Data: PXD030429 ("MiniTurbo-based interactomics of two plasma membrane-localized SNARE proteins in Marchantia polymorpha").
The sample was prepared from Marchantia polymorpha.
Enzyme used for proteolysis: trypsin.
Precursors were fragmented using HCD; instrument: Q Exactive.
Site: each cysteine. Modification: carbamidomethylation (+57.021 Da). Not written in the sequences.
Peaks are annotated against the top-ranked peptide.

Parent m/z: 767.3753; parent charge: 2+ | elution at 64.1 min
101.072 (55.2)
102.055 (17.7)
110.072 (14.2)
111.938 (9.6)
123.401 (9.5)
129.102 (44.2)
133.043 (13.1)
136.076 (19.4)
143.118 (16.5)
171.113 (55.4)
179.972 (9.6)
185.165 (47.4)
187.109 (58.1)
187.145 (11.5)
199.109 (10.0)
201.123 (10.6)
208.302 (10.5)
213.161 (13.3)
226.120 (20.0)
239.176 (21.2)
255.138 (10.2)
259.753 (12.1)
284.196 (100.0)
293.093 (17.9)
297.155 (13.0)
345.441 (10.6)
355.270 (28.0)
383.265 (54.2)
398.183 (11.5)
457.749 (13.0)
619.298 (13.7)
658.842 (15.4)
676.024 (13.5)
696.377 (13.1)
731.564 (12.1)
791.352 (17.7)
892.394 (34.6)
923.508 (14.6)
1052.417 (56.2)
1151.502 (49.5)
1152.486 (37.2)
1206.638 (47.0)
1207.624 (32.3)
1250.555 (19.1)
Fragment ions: 293.093 = y(3)+, 619.298 = y(6)+, 791.352 = y(8)+, 892.394 = y(9)+, 1052.417 = y(10)+, 1151.502 = y(11)+, 1250.555 = y(12)+, 171.113 = b(2)+, 284.196 = b(3)+, 383.265 = b(4)+, 143.118 = a(2)+, 355.270 = a(4)+, 133.043 = immonium C(cam)
Best hit: VALVVCTGDRGLCGG
Certainty: 0.90
Modified residues: only the fixed ones; Precursor mass error: -5.1 ppm; Explained intensity: 43%; Backbone bonds with an ion: 8 of 14; Observed mass: 1532.736 Da; Peptide ends: one end was not made by the enzyme; Residues whose order the peaks leave open: V1-A2, G8-D9, R10-L12, C13-G15